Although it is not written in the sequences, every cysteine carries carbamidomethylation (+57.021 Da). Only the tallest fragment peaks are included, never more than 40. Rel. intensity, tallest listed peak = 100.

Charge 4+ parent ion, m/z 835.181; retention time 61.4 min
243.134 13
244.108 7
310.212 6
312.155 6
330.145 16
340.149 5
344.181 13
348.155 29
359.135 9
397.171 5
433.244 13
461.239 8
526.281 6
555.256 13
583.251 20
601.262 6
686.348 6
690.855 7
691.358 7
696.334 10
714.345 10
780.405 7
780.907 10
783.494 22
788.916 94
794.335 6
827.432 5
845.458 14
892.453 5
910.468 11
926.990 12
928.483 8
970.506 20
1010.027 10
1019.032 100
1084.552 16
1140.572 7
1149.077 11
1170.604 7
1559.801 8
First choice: ELDGWLLTLEMPSYIPVMTYSDNKPLRR (confidence 0.99)
Modifications: none
Elemental formula: C151H237N37O44S2
Calculated monoisotopic mass: 3336.6887 Da
Share of listed intensity explained: 91%
Cleavages seen: 14 of 27
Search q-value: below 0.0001
Protein: oligopeptidase A (prlC, B6EP81)
Protein's organism: Aliivibrio salmonicida
Observed mass: 3336.695 Da
Residues the ladder does not order: E1-L2, D3-W5, P16-V17, M18-D22, N23-R28
Interpreted peaks:
243.134 13 b2
244.108 7 internal GW
310.212 6 internal IPV
312.155 6 n/a
330.145 16 internal PSY-H2O
340.149 5 b3-H2O
344.181 13 internal TLE
348.155 29 internal PSY
359.135 9 internal DGW
397.171 5 b4-H2O
433.244 13 n/a
461.239 8 internal PSYI
526.281 6 y13^3
555.256 13 n/a
583.251 20 b5-H2O
601.262 6 b5
686.348 6 a6
690.855 7 y11^2
691.358 7 y11^2 M+1
696.334 10 b6-H2O
714.345 10 b6
780.405 7 y13-NH3^2
780.907 10 y13-NH3^2 M+1
783.494 22 y6
788.916 94 y13^2
794.335 6 n/a
827.432 5 b7
845.458 14 y14^2
892.453 5 n/a
910.468 11 b8-H2O
926.990 12 y15^2
928.483 8 b8
970.506 20 y16^2
1010.027 10 y17-H2O^2
1019.032 100 y17^2
1084.552 16 y18^2
1140.572 7 n/a
1149.077 11 y19^2
1170.604 7 b10
1559.801 8 y13-NH3

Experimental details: Species: Aliivibrio salmonicida LFI1238. Sample conditions: strain: LFI1238; medium: minimal medium with 1% beta-chitin as sole carbon source; time: mid-exponential phase. The digesting enzyme was trypsin. Tandem mass spectra were obtained on Q Exactive by means of HCD fragmentation.